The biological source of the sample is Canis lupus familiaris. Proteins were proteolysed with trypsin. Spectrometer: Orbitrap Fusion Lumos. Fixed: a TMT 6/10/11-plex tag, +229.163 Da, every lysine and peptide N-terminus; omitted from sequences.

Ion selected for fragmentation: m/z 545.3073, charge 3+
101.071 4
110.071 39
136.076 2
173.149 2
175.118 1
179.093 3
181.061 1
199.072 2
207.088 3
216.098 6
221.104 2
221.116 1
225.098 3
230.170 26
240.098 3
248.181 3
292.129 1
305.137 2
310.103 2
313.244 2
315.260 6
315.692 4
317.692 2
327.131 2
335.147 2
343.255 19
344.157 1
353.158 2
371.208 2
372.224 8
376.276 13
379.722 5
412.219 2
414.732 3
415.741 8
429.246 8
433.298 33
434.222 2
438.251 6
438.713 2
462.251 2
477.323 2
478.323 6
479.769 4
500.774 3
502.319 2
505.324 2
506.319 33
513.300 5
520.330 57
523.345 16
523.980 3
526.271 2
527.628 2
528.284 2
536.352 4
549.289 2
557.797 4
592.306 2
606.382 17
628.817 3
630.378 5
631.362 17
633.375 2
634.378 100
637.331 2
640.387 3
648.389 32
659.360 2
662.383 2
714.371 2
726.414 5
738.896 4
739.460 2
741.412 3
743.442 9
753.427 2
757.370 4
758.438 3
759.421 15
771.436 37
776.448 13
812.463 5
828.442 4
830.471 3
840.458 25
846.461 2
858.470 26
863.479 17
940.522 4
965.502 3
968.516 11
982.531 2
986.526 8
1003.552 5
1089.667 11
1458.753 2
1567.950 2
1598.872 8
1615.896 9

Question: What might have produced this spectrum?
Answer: LYQHSQQSGK
Match confidence: near certain

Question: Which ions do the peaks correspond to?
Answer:
  634.38 b3
  520.33 y3
  110.07 immonium H
  771.44 b4
  506.32 b2
  433.30 y2
  648.39 y4
  858.47 b5
  230.17 cleaved tag
  840.46 b5-H2O
  343.26 b1
  631.36 y4-NH3
  863.48 y6
  606.38 a3
  759.42 y5-NH3
  776.45 y5
  376.28 y1
  968.52 b6-H2O
  743.44 a4
  986.53 b6
  315.26 a1
  478.32 a2
  216.10 int(SQ)
  379.72 y5-H2O^2
  630.38 y4-H2O
  315.69 y4-H2O^2
  557.80 b7^2
  101.07 immonium Q
  225.10 int(HS)
  500.77 y7^2
  758.44 y5-H2O
  830.47 a5
  207.09 int(HS-H2O)
  982.53 y7-H2O
  846.46 y6-NH3
  502.32 y3-H2O
  353.16 int(QHS)
  592.31 b8-H2O^2
  549.29 b7-NH3^2
  335.15 int(QHS-H2O)
  753.43 b4-H2O
  637.33 y9-H2O^2
  136.08 immonium Y
  344.16 int(SQQ)
  292.13 int(YQ)

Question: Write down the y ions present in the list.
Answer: y1, y2, y3, y4, y5, y6 and y7.

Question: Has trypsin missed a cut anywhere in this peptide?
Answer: Zero missed sites.

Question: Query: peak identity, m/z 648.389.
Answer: Ion y4 is the peak at m/z 648.389: the last 4 residues (QSGK), charge 1+.